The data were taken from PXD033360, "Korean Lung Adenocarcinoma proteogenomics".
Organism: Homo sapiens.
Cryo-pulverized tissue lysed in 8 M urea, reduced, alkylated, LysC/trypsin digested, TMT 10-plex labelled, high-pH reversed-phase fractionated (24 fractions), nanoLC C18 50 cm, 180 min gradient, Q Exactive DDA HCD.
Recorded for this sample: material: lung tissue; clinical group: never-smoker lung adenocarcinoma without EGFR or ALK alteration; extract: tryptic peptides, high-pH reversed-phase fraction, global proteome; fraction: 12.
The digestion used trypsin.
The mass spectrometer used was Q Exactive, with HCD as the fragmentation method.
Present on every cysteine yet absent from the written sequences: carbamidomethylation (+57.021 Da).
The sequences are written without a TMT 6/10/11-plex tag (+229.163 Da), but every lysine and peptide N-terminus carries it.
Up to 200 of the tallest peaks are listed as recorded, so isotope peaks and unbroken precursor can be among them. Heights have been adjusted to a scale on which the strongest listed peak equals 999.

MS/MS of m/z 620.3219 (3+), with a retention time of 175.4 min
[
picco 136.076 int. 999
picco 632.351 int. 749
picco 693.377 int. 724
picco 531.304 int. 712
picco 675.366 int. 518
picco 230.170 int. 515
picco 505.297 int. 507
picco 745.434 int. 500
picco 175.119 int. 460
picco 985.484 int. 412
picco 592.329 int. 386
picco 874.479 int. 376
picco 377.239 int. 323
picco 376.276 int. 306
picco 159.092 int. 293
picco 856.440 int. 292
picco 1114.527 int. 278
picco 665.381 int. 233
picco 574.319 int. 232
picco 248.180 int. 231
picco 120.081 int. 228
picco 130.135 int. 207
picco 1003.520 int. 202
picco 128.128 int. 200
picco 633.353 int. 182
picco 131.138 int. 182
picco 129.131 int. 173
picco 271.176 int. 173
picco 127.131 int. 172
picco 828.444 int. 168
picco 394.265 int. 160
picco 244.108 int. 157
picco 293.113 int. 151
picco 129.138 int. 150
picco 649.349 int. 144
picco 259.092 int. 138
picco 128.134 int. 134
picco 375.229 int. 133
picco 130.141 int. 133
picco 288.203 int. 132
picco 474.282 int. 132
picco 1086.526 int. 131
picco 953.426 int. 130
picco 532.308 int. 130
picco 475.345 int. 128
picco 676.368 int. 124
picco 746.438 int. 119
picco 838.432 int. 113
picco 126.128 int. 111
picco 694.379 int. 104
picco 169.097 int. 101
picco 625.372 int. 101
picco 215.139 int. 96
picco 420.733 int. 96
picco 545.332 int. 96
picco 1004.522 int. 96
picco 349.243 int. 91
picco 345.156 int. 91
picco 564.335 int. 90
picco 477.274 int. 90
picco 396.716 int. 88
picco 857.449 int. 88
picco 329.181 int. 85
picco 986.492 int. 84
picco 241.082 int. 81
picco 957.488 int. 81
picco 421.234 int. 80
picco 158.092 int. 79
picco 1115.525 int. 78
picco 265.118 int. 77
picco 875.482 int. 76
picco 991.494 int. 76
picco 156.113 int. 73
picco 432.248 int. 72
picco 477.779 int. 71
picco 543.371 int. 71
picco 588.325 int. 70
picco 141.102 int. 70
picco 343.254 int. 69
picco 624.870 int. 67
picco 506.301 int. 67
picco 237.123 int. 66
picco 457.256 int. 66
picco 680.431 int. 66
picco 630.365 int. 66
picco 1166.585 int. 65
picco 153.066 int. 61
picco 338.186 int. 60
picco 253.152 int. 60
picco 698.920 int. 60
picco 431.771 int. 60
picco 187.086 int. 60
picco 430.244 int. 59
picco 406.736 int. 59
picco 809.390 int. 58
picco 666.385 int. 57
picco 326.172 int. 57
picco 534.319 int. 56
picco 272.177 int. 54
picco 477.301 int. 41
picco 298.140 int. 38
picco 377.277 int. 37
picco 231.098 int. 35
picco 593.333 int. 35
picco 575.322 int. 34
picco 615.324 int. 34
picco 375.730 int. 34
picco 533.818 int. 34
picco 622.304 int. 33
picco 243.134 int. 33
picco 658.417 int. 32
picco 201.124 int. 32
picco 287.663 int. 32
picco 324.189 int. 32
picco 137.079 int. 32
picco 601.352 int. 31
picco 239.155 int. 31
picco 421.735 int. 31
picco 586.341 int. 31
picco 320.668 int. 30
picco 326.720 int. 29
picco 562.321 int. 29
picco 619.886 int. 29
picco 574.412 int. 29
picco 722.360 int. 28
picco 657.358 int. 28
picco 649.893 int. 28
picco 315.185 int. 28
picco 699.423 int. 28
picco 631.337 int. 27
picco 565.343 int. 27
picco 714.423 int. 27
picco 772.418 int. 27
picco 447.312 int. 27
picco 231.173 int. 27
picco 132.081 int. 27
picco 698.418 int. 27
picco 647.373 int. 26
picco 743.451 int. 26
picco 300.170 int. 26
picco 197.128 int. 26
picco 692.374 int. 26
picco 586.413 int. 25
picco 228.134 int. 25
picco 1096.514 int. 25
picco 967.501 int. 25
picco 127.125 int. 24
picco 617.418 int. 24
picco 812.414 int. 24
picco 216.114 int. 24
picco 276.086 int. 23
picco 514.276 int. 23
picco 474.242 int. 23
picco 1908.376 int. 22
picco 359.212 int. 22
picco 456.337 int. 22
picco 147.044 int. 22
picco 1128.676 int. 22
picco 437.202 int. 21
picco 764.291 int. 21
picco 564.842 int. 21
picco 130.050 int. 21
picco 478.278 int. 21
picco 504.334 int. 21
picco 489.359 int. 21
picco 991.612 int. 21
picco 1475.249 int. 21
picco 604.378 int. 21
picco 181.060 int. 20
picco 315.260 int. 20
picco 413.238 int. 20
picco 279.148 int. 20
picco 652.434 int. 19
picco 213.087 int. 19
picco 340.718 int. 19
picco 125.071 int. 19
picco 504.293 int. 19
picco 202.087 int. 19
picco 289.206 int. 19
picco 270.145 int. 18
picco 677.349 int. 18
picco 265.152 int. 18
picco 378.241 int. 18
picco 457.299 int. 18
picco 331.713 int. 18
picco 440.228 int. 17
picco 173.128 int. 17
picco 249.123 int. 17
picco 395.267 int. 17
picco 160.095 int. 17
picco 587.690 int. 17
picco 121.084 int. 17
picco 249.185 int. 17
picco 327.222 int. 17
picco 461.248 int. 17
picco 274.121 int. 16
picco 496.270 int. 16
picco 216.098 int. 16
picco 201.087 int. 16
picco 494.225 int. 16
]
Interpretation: FQSTYEELTGWLR
Confidence: 99%
Modified residues: only the fixed ones
Elemental formula: C83[13C]4H128N19[15N]O25
Mass error: -1.4 ppm
Explained intensity: 73%
Bond coverage: 12 of 12
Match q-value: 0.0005
Protein match: Microtubule-actin cross-linking factor 1, isoforms 6/7 (MACF1, O94854)
Observed mass: 1857.944 Da
Order not shown by the fragments: none
What each peak is: imm. Y 136.076, y5 632.351, b4 693.377, y4 531.304, b4-H2O 675.366, whole tag 230.170, b2 505.297, y6 745.434, y1 175.119, b6 985.484, b3 592.329, y7 874.479, b1 377.239, imm. W 159.092, b5 856.440, b7 1114.527, a4 665.381, b3-H2O 574.319, imm. F 120.081, reporter 130.135, y8 1003.520, reporter 128.128, y5 13C 633.353, reporter 131.138, reporter 129.131, y2-NH3 271.176, reporter 127.131, a5 828.444, GW internal 244.108, YE internal 293.113, reporter 129.138, EE internal 259.092, reporter 128.134, reporter 130.141, y2 288.203, y3 474.282, a7 1086.526, y4 13C 532.308, b4-H2O 13C 676.368, y6 13C 746.438, b5-H2O 838.432, reporter 126.128, b4 13C 694.379, LT internal 215.139, y8 13C 1004.522, a1 349.243, TGW internal 345.156, a3 564.335, b5 13C 857.449, b6 13C 986.492, EE-H2O internal 241.082, a6 957.488, y1-NH3 158.092, b7 13C 1115.525, TY internal 265.118, y7 13C 875.482, b2 13C 506.301, TY-CO internal 237.123, y3-NH3 457.256, y9 1166.585, a4 13C 666.385, WL-CO internal 272.177, a2 477.301, EE-CO internal 231.098, b3 13C 593.333, b3-H2O 13C 575.322, y5-NH3 615.324, EL internal 243.134, imm. Y 13C 137.079, a3 13C 565.343, whole tag 13C 231.173, WL internal 300.170, LT-H2O internal 197.128, b7-H2O 1096.514, reporter 127.125, GW-CO internal 216.114, y4-NH3 514.276, y2 13C 289.206, b1 13C 378.241, imm. W 13C 160.095, imm. F 13C 121.084, QS internal 216.098